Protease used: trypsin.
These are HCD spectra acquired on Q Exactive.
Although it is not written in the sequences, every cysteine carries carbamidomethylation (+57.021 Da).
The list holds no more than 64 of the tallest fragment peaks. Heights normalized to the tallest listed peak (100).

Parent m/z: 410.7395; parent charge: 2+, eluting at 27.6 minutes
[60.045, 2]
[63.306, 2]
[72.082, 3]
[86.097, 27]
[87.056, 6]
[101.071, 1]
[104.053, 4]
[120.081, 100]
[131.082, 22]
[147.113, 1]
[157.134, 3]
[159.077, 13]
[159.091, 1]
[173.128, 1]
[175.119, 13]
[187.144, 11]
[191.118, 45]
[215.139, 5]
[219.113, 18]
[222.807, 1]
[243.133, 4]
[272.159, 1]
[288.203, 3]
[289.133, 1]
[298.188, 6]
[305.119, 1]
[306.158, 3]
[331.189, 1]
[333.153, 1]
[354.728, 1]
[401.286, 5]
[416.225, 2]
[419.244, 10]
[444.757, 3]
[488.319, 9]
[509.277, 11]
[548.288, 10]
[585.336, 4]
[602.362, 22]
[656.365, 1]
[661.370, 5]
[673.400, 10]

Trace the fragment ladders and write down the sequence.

With a charge of 2+, the precursor at m/z 410.7395 amounts to 819.464 Da as a neutral molecule.

We read the y series from the C-terminus, starting from water plus a proton (19.018):
y1 175.119: +156.101 = R
y2 288.203: +113.084 = L/I
y3 401.286: +113.083 = L/I
y4 488.319: +87.033 = S
y5 602.362: +114.043 = N
y6 673.400: +71.038 = A
Beyond the last y ion, up to the whole peptide (MH+): 147.07 = F

b series read N-terminus first; origin at a proton (1.007):
b2 219.113: +218.106 = perhaps A + F (order unknown)
b3 333.153: +114.040 = N

It matches FANSLLR, which is 819.460 Da by calculation. Note that the steps do not separate L from I.

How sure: secure, 99%
Fragment assignments: 60.045 [S immonium], 86.097 [L/I immonium], 87.056 [N immonium], 120.081 [F immonium], 175.119 [y1], 191.118 [a2], 219.113 [b2], 288.203 [y2], 333.153 [b3], 401.286 [y3], 488.319 [y4], 585.336 [y5-NH3], 602.362 [y5], 673.400 [y6]